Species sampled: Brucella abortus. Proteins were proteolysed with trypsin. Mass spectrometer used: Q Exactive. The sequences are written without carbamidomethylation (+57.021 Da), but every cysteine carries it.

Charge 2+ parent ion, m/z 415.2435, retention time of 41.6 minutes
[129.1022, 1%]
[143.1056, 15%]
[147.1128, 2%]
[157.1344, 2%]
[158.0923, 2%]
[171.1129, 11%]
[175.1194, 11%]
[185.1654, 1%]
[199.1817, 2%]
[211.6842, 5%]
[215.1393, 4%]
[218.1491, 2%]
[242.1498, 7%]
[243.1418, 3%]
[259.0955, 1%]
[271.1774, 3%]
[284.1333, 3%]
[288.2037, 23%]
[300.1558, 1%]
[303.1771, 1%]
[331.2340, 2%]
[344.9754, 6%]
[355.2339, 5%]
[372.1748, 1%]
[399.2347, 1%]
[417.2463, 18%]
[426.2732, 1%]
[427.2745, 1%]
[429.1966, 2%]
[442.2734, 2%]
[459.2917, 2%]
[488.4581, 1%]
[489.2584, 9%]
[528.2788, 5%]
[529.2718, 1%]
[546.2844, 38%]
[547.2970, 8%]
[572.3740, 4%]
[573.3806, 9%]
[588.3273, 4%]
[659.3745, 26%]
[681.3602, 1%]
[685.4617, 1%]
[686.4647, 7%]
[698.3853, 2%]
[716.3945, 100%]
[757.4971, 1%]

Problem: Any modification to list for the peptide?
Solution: The answer is no.

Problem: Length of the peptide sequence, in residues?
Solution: Its length is 7 residues.

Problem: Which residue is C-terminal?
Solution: It is arginine (R).

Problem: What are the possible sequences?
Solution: {"LGLEEIR": "99%"}

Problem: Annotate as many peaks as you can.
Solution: y6 (716.3945); y4 (546.2844); y5 (659.3745); y2 (288.2037); y3 (417.2463); b2 (171.1129); y1 (175.1194); y4-H2O (528.2788); y2-NH3 (271.1774); y1-NH3 (158.0923); int GLEE (429.1966); y6-H2O (698.3853); int GLE (300.1558); int LEE (372.1748); y3-H2O (399.2347)
Probably co-isolated: AALLQIAK [z=2] - y1 (147.1128); y2 (218.1491); y3 (331.2340); y4 (459.2917); y5 (572.3740); y6 (685.4617)